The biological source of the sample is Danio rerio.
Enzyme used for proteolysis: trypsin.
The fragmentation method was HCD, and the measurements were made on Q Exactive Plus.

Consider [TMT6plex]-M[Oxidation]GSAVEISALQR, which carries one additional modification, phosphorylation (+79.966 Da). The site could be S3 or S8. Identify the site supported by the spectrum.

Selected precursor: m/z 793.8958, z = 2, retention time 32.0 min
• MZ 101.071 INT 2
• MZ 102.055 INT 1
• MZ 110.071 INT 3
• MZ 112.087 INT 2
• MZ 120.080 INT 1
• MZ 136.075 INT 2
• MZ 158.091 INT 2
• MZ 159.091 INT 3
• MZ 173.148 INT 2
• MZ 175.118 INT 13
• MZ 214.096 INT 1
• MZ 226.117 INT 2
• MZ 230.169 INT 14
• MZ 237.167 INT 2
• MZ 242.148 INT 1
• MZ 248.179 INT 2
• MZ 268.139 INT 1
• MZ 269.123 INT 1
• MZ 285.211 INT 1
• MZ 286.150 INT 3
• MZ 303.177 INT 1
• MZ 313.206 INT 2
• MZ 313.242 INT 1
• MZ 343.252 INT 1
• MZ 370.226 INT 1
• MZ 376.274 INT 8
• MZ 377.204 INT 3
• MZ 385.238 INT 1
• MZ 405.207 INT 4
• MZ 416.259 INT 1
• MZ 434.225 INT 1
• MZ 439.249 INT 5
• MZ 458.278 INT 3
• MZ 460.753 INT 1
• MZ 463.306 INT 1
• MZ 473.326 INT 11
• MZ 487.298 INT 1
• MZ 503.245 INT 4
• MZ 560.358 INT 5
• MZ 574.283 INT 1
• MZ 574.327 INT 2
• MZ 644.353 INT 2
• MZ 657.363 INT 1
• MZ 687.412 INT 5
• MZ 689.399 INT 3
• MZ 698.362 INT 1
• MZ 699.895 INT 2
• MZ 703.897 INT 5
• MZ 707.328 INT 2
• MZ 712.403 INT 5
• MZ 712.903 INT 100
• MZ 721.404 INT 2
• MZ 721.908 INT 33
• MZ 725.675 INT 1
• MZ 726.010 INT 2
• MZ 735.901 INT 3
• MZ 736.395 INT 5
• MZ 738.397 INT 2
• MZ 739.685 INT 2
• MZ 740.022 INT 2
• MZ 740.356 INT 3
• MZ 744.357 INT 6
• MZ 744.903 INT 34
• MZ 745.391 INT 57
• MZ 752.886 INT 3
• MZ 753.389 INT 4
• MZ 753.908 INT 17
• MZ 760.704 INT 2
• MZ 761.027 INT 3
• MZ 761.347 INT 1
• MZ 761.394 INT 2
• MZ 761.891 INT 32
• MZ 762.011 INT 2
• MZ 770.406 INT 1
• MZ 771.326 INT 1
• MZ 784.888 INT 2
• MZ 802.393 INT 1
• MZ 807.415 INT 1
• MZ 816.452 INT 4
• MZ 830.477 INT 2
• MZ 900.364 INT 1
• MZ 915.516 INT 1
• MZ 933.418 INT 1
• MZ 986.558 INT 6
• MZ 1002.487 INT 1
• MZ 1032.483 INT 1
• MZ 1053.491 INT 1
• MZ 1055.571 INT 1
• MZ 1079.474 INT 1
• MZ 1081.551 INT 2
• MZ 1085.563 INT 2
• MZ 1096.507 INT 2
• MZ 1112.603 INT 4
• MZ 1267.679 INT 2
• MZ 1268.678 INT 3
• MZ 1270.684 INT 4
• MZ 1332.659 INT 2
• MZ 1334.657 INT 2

site: S3 | peptide: [TMT6plex]-M[Oxidation]GS[Phospho]AVEISALQR. S3 accounts for y_6 at 687.412, y_7 at 816.452 and y_9 at 986.558, which S8 cannot do.

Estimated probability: 0.99
Assigned peaks: 101.07 (immonium Q); 102.06 (immonium E); 112.09 (immonium R-NH3); 158.09 (y_1-NH3); 175.12 (y_1); 230.17 (intact tag); 286.15 (y_2-NH3); 303.18 (y_2); 370.23 (b_2-CH4SO); 377.20 (b_1); 416.26 (y_3); 434.23 (b_2); 487.30 (y_4); 503.25 (b_3-H3PO4); 574.28 (b_4-H3PO4); 574.33 (y_5); 687.41 (y_6); 707.33 (b_5-CH4SO); 744.90 (precursor-H3PO4++); 761.89 (precursor-CH4SO++); 771.33 (b_5); 784.89 (precursor-H2O++); 802.39 (b_6-H3PO4); 816.45 (y_7); 900.36 (b_6); 915.52 (y_8); 986.56 (y_9); 1055.57 (y_10-H3PO4); 1112.60 (y_11-H3PO4)